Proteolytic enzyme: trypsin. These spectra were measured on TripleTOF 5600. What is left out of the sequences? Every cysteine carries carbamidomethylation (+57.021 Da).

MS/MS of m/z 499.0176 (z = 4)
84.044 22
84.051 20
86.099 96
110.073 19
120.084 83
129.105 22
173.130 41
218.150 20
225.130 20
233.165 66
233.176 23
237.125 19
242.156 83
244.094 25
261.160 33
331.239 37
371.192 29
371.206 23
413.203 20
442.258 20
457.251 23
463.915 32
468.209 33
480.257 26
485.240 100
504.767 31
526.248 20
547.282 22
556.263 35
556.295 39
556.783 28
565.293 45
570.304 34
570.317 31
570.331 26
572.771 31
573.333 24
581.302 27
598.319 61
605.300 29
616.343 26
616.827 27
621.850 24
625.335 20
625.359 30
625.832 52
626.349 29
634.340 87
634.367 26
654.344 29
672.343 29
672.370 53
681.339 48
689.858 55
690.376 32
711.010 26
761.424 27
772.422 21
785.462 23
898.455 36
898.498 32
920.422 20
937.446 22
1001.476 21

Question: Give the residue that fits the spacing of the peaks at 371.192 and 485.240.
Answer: Difference 114.048, in line with asparagine (N) (residue mass 114.043).

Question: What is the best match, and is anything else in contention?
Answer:
1. LQENLQQLQHSTNQLAK, 99%

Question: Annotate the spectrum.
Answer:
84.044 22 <E-H2O immonium>
84.051 20 <unassigned>
86.099 96 <unassigned>
110.073 19 <H immonium>
120.084 83 <unassigned>
129.105 22 <unassigned>
173.130 41 <unassigned>
218.150 20 <y2>
225.130 20 <unassigned>
233.165 66 <unassigned>
233.176 23 <unassigned>
237.125 19 <unassigned>
242.156 83 <unassigned>
244.094 25 <unassigned>
261.160 33 <unassigned>
331.239 37 <y3>
371.192 29 <b3>
371.206 23 <unassigned>
413.203 20 <unassigned>
442.258 20 <y4-NH3>
457.251 23 <unassigned>
463.915 32 <unassigned>
468.209 33 <b4-NH3>
480.257 26 <unassigned>
485.240 100 <b4>
504.767 31 <y9-H2O++>
526.248 20 <unassigned>
547.282 22 <unassigned>
556.263 35 <unassigned>
556.295 39 <unassigned>
556.783 28 <unassigned>
565.293 45 <unassigned>
570.304 34 <unassigned>
570.317 31 <y10++>
570.331 26 <a5>
572.771 31 <unassigned>
573.333 24 <y5>
581.302 27 <b5-NH3>
598.319 61 <b5>
605.300 29 <unassigned>
616.343 26 <unassigned>
616.827 27 <b10++>
621.850 24 <unassigned>
625.335 20 <y11-H2O++>
625.359 30 <unassigned>
625.832 52 <y11-NH3++>
626.349 29 <unassigned>
634.340 87 <y11++>
634.367 26 <unassigned>
654.344 29 <unassigned>
672.343 29 <unassigned>
672.370 53 <unassigned>
681.339 48 <unassigned>
689.858 55 <y12-NH3++>
690.376 32 <unassigned>
711.010 26 <unassigned>
761.424 27 <y7>
772.422 21 <unassigned>
785.462 23 <unassigned>
898.455 36 <unassigned>
898.498 32 <unassigned>
920.422 20 <unassigned>
937.446 22 <unassigned>
1001.476 21 <unassigned>

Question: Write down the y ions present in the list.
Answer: y2, y3, y5, y7, y10 and y11.

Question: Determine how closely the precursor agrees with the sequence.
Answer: Error +1.2 ppm vs. calculated m/z 499.0170.

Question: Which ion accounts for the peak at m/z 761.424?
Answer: The identity of the m/z 761.424 peak is y7: the last 7 residues (STNQLAK), charge 1+.